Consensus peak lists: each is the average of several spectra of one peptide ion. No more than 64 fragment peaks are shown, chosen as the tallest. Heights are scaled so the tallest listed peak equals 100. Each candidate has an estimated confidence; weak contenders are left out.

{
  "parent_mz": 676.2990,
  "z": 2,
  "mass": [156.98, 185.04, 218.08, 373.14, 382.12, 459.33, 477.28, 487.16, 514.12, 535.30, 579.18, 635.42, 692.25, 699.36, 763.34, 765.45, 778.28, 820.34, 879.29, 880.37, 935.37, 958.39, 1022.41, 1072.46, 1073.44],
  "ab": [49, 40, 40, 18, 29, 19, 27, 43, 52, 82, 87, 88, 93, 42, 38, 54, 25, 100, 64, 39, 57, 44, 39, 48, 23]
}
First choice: QSNSDGALDAM(+15.99)AR (prob. 0.99)
Modified residues: oxidation on M11
Formula: C51H86N18O23S
Calculated monoisotopic mass: 1350.5834 Da
Backbone bonds with an ion: 6 of 12
Order not fixed by the main ion series: Q1-N3, D9-R13
Labelled peaks: y5 579.18 | y6 692.25 | y7 763.34 | y7^2 382.12 | y8 820.34 | y9 935.37 | y10 1022.41 | y1-H2O 156.98 | y7-H2O^2 373.14 | y9-H2O^2 459.33 | b5-H2O 514.12

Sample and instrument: Species of origin: Zea mays. Precursors were fragmented using HCD. The fragment scans are low resolution (about ±0.5 m/z).